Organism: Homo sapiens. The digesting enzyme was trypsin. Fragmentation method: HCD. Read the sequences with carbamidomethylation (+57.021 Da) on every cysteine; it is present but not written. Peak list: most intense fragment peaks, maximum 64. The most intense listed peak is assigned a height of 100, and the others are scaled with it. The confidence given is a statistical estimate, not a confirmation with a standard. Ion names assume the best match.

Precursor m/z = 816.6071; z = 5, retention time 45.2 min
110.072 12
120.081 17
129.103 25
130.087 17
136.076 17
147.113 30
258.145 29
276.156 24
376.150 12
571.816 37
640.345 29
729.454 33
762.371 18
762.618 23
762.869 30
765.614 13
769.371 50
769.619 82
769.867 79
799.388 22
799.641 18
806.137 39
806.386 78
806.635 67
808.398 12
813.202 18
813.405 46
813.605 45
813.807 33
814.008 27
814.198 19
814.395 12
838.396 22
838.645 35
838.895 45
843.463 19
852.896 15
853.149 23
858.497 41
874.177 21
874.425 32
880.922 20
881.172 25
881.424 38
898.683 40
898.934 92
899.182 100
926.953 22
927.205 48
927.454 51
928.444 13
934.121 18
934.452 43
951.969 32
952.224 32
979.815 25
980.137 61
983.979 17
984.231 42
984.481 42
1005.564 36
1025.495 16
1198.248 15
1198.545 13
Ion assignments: 147.113 y(1), 276.156 y(2), 729.454 y(7), 858.497 y(8), 1005.564 y(9), 571.816 y(10)++, 640.345 y(11)++, 934.121 b(22)+++, 1025.495 b(24)+++, 129.103 y(1)-H2O, 130.087 y(1)-NH3, 258.145 y(2)-H2O, 813.202 p-NH3^5, 110.072 imm H, 120.081 imm F, 136.076 imm Y, 813.405 p-NH3^5 isotope, 813.605 p-NH3^5 2nd isotope, 813.807 p-NH3^5 3rd isotope, 934.452 b(22)+++ isotope
Candidate peptides:
* [-17.0265]-QPVGRFFGNTWAEMYRNRYWKEHHFEGIALVEK: 60%
Observed mass: 4077.999 Da